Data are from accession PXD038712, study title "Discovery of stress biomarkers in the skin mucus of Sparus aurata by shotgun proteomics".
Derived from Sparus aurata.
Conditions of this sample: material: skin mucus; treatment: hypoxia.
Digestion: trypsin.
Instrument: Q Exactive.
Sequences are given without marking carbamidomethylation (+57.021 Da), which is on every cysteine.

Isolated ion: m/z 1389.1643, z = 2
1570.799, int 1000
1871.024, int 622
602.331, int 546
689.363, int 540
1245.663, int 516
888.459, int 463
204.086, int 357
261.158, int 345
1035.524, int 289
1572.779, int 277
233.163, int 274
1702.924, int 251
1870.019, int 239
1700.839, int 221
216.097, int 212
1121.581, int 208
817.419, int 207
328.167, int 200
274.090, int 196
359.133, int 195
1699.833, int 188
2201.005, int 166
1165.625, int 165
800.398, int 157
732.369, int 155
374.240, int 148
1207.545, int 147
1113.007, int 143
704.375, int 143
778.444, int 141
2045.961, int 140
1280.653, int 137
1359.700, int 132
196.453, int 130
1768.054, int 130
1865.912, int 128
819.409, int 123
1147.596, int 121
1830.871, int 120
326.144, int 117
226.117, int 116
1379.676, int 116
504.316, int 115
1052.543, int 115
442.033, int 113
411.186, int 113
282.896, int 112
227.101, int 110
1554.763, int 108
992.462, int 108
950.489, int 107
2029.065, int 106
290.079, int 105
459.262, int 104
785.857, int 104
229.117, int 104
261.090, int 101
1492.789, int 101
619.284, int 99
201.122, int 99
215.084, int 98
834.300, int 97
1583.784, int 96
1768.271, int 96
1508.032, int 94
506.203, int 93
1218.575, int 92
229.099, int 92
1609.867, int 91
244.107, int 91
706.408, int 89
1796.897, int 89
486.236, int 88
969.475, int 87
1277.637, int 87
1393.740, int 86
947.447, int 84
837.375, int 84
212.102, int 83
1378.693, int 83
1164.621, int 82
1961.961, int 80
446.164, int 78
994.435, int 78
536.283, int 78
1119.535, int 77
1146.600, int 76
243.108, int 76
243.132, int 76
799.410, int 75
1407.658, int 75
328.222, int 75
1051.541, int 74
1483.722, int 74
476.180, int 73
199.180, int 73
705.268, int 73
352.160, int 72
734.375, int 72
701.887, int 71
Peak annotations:
y5: 602.331
y6: 689.363
y7: 817.419
y8: 888.459
y9: 1035.524
y11: 1245.663
y12: 1359.700
y14: 1570.799
y15: 1699.833
y16: 1830.871
y18: 2045.961
b2: 261.158
b3: 374.240
b6: 732.369
b7: 819.409
b8: 947.447
b10: 1207.545
y7-H2O: 799.410
y7-NH3: 800.398
a2: 233.163
a6: 704.375
int PNN: 326.144
int DGW: 359.133
int DGWS: 446.164
int SQME: 476.180
int PNNPL: 536.283
y15 13C: 1700.839
Proposed peptides: {"FIIDGWSQMEPNNPLFAQSPMLNK": "probable"}
PTMs: none
Molecular formula: C126H189N31O36S2
Monoisotopic mass: 2776.3353 Da
Matched intensity: 42%
Neutral mass: 2776.314 Da